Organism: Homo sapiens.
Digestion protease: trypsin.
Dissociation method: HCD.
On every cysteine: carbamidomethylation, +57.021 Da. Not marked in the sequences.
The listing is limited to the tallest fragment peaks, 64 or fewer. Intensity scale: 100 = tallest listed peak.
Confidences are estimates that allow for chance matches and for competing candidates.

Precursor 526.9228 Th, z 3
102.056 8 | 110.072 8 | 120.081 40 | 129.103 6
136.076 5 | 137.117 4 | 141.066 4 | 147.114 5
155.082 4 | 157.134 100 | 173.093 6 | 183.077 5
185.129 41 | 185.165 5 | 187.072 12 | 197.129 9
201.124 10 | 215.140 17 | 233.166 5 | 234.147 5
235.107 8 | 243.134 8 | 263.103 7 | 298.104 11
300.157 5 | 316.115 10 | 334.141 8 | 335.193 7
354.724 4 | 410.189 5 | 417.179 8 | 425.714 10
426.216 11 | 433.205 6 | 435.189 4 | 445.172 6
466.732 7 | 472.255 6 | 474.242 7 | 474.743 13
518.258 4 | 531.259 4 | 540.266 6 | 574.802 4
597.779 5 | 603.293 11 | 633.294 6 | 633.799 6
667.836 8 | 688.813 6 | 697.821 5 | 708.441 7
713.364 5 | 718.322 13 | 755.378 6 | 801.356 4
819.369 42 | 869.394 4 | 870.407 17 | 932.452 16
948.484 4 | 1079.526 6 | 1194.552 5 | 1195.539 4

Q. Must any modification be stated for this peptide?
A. Yep: deamidation on N9.

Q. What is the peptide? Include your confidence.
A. ALEADFLTN[Deamidated]MHTSK, very strong, 99%

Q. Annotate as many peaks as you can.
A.
m/z 157.134: a2+
m/z 819.369: y7+
m/z 185.129: b2+
m/z 120.081: immonium F
m/z 215.140: int(LT)
m/z 932.452: y8+
m/z 718.322: y6+
m/z 187.072: int(AD)
m/z 298.104: int(EAD-H2O)
m/z 603.293: y5+
m/z 316.115: int(EAD)
m/z 197.129: int(LT-H2O)
m/z 110.072: immonium H
m/z 235.107: int(DF-CO)
m/z 334.141: int(ADF)
m/z 102.056: immonium E
m/z 243.134: int(LE)
m/z 263.103: int(DF)
m/z 335.193: y3+
m/z 466.732: y8++
m/z 688.813: y12-H2O++
m/z 540.266: y9++
m/z 633.799: y11++ isotope
m/z 472.255: y4+
m/z 633.294: y11++
m/z 1079.526: y9+
m/z 129.103: y1-H2O+
m/z 1194.552: y10+
m/z 597.779: y10++
m/z 410.189: y7++
m/z 697.821: y12++
m/z 234.147: y2+
m/z 147.114: y1+
m/z 531.259: y9-H2O++
m/z 801.356: y7-H2O+

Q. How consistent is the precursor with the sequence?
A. The calculated m/z comes out at 526.9205, for an error of +4.4 ppm.

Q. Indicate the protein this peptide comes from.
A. Neurotensin/neuromedin N (NTS, P30990), residues 32 to 45.